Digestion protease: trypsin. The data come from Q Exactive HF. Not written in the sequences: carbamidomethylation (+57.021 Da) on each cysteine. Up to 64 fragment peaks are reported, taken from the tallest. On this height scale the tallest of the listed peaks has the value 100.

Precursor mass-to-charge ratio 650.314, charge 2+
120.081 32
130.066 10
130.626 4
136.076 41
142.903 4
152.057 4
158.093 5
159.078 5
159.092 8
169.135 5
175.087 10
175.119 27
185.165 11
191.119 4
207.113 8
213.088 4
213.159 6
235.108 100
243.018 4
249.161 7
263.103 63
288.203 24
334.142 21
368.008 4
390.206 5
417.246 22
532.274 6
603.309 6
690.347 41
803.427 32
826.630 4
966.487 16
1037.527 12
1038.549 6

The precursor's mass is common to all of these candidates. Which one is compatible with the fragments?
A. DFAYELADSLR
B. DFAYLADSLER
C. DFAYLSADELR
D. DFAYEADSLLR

C fits best. Matched b and y ions by option: 7 for A, 8 for B, 11 for C and 7 for D.

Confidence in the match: 99%
Peaks accounted for: 235.108 -> a2; 263.103 -> b2; 136.076 -> immonium Y; 690.347 -> y6; 120.081 -> immonium F; 803.427 -> y7; 175.119 -> y1; 288.203 -> y2; 417.246 -> y3; 334.142 -> b3; 966.487 -> y8; 1037.527 -> y9; 532.274 -> y4; 603.309 -> y5; 158.093 -> y1-NH3; 159.078 -> internal SA